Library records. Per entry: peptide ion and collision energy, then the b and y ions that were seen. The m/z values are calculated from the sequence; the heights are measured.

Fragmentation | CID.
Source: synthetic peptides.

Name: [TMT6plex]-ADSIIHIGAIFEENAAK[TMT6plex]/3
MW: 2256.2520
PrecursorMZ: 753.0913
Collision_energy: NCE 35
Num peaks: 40
301.2073 2 b1
376.2757 37 y1
416.2343 7 b2
433.7503 48 b6 2+
447.3128 45 y2
490.2923 27 b7 2+
503.2663 3 b3
518.3500 47 y3
519.2769 20 y7 2+
554.3217 85 b9 2+
575.8189 3 y8 2+
610.8636 74 b10 2+
611.3375 39 y9 2+
616.3503 8 b4
632.3929 27 y4
639.8482 6 y10 2+
684.3979 55 b11 2+
696.3903 11 y11 2+
729.4344 40 b5
761.4355 24 y5
764.9197 7 y12 2+
813.4404 60 b13 2+
821.4617 2 y13 2+
866.4933 16 b6
870.4619 36 b14 2+
878.0038 3 y14 2+
890.4781 25 y6
905.9805 100 b15 2+
921.5198 10 y15 2+
941.4990 65 b16 2+
979.0333 4 y16 2+
979.5774 6 b7
1036.5989 3 b8
1037.5465 43 y7
1107.6360 2 b9
1150.6306 9 y8
1220.7201 2 b10
1221.6677 5 y9
1278.6891 16 y10
1391.7732 3 y11

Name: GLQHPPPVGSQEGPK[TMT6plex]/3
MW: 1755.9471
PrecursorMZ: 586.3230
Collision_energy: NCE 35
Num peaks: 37
237.1679 6 y2 2+
265.6786 1 y3 2+
299.1714 2 b3
330.1999 3 y4 2+
364.1979 2 b7 2+
376.2757 13 y1
394.2292 3 y5 2+
413.7321 3 b8 2+
436.2303 7 b4
437.7452 3 y6 2+
442.2429 3 b9 2+
466.2560 6 y7 2+
473.3285 46 y2
485.7589 7 b10 2+
515.7902 2 y8 2+
530.3500 54 y3
533.2831 5 b5
549.7881 27 b11 2+
564.3165 100 y9 2+
612.8429 2 y10 2+
614.3094 54 b12 2+
630.3358 1 b6
642.8202 53 b13 2+
659.3926 18 y4
661.3693 14 y11 2+
691.3466 5 b14 2+
727.3886 4 b7
729.8987 6 y12 2+
787.4511 2 y5
793.9280 1 y13 2+
826.4570 12 b8
850.4701 1 y14 2+
883.4785 4 b9
931.5046 1 y7
970.5105 3 b10
1098.5691 3 b11
1284.6332 2 b13

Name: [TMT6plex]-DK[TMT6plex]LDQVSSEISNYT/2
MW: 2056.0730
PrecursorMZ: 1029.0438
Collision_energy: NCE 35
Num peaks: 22
345.1971 6 b1
622.8661 5 b7 2+
666.3822 6 b8 2+
702.4550 3 b2
730.9035 44 b9 2+
787.4455 53 b10 2+
813.3625 2 y7
815.5391 6 b3
830.9615 26 b11 2+
856.9489 1 y13 2+
887.9830 49 b12 2+
930.5660 51 b4
969.5146 100 b13 2+
1058.6246 8 b5
1127.5215 4 y10
1157.6930 17 b6
1244.7251 6 b7
1331.7571 3 b8
1460.7997 8 b9
1573.8838 6 b10
1660.9158 2 b11
1712.8904 5 y13

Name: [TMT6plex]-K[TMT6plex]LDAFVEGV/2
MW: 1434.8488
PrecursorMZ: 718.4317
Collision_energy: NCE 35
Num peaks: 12
443.7917 9 b4 2+
517.3259 54 b5 2+
566.8602 53 b6 2+
587.4281 4 b1
621.3243 2 y6
631.3815 100 b7 2+
659.8922 56 b8 2+
700.5121 3 b2
815.5391 12 b3
886.5762 4 b4
1033.6447 8 b5
1132.7130 9 b6

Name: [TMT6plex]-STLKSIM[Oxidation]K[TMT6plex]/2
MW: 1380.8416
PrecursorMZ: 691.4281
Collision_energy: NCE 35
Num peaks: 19
317.2022 12 b1
330.2181 1 b4 2+
373.7341 5 b5 2+
376.2757 58 y1
418.2499 14 b2
430.2762 4 b6 2+
503.7939 22 b7 2+
523.3112 39 y2
531.3340 18 b3
533.3306 2 y7 2+
636.3952 31 y3
659.4290 100 b4
723.4272 2 y4
746.4610 19 b5
851.5222 34 y5
859.5450 27 b6
964.6063 13 y6
1006.5804 31 b7
1065.6539 14 y7

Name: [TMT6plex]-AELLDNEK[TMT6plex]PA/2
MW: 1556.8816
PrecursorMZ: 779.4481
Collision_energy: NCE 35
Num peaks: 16
301.2073 4 b1
430.2499 13 b2
543.3340 10 b3
544.3656 13 y3
656.4180 8 b4
673.4082 7 y4
686.3978 100 b8 2+
734.9242 8 b9 2+
771.4450 30 b5
787.4511 17 y5
885.4879 4 b6
902.4781 9 y6
1014.5305 13 b7
1015.5621 15 y7
1128.6462 6 y8
1257.6888 3 y9

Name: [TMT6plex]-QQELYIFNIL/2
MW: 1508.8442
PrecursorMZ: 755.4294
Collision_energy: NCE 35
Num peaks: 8
506.2973 29 y4
619.3813 29 y5
728.4140 29 b4
891.4774 57 b5
1004.5614 100 b6
1151.6299 43 b7
1152.6299 14 y9
1265.6727 29 b8

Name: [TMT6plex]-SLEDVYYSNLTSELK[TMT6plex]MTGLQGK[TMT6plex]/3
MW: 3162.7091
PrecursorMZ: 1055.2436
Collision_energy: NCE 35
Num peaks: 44
317.2022 4 b1
376.2757 50 y1
430.2863 8 b2
433.2972 17 y2
559.3289 21 b3
561.3558 17 y3
660.9073 17 y8 2+
674.3558 100 b4
717.4493 46 y9 2+
731.4613 33 y5
773.4243 38 b5
825.4866 29 y11 2+
832.5090 38 y6
876.0105 29 y12 2+
932.5526 42 y13 2+
936.4876 46 b6
963.5494 58 y7
989.5740 38 y14 2+
1033.0900 83 y15 2+
1099.5509 25 b7
1101.0907 42 b15 2+
1114.6217 46 y16 2+
1166.6110 25 b16 2+
1186.5829 8 b8
1196.1533 50 y17 2+
1217.1348 21 b17 2+
1245.6875 83 y18 2+
1300.6259 17 b9
1302.1876 12 b19 2+
1303.2010 29 y19 2+
1320.8074 25 y8
1366.2169 17 b20 2+
1367.7223 8 y20 2+
1394.7275 29 b21 2+
1413.7100 17 b10
1424.2644 12 y21 2+
1433.8915 8 y9
1514.7576 12 b11
1562.9340 8 y10
1601.7897 4 b12
1649.9661 8 y11
1730.8323 8 b13
1751.0137 8 y12
1843.9163 4 b14

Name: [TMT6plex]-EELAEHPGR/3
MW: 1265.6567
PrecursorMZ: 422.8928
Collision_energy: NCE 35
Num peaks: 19
165.1002 3 y3 2+
175.1190 12 y1
232.1404 2 y2
233.6297 19 y4 2+
298.1510 6 y5 2+
329.1932 100 y3
333.6695 7 y6 2+
359.2128 4 b1
390.2116 16 y7 2+
454.7329 6 y8 2+
466.2521 31 y4
469.7427 65 b6 2+
488.2554 27 b2
518.2690 1 b7 2+
595.2947 13 y5
601.3395 26 b3
666.3318 4 y6
672.3766 23 b4
801.4192 47 b5

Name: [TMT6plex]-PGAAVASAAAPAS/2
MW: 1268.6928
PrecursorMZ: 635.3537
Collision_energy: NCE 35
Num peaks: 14
274.1397 42 y3
345.1768 8 y4
416.2140 2 y5
455.2816 2 b3
487.2511 2 y6
526.3187 7 b4
574.2831 5 y7
625.3871 5 b5
645.3203 1 y8
696.4242 4 b6
783.4562 2 b7
854.4933 5 b8
925.5305 16 b9
996.5676 100 b10

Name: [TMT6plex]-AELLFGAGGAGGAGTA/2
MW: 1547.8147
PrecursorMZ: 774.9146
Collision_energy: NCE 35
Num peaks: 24
301.2073 10 b1
376.1827 5 y5
430.2499 8 b2
433.2041 18 y6
504.2412 8 y7
543.3340 28 b3
561.2627 10 y8
618.2842 46 y9
656.4180 64 b4
689.3213 10 y10
746.3428 59 y11
803.4865 100 b5
860.5079 18 b6
893.4112 38 y12
931.5450 97 b7
988.5665 33 b8
1006.4952 13 y13
1045.5880 21 b9
1116.6251 85 b10
1119.5793 5 y14
1173.6465 31 b11
1230.6680 26 b12
1301.7051 54 b13
1358.7266 5 b14